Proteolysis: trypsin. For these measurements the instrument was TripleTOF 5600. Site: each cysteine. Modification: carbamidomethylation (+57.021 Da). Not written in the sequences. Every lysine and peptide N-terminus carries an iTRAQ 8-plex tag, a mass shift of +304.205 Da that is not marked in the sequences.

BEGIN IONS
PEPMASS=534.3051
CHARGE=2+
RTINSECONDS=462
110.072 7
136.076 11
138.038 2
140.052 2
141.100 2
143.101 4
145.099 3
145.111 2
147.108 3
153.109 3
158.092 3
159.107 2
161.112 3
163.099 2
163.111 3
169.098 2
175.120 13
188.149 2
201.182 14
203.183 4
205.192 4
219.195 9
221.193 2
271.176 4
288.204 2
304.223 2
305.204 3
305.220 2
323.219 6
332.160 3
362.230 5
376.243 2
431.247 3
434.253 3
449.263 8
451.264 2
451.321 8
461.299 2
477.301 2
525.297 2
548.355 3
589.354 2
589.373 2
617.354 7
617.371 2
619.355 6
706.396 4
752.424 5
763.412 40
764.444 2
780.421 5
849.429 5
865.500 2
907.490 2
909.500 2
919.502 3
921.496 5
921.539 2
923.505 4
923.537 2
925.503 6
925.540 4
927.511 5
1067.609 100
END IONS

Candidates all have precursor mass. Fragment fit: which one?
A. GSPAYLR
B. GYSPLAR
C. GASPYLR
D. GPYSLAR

A, sequence GSPAYLR. Matching the b and y ions to the spectrum gives 9 for A, 4 for B, 7 for C and 3 for D.

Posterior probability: 0.99
Fragment matches:
| m/z | ion |
|---|---|
| 136.076 | immonium Y |
| 158.092 | y1-NH3 |
| 175.120 | y1 |
| 271.176 | y2-NH3 |
| 288.204 | y2 |
| 332.160 | PAY internal |
| 362.230 | b1 |
| 431.247 | b2-H2O |
| 449.263 | b2 |
| 451.264 | y3 |
| 525.297 | p-H2O 2+ |
| 589.354 | a4 |
| 617.354 | b4 |
| 619.355 | y5 |
| 706.396 | y6 |
| 752.424 | a5 |
| 780.421 | b5 |
| 1067.609 | p |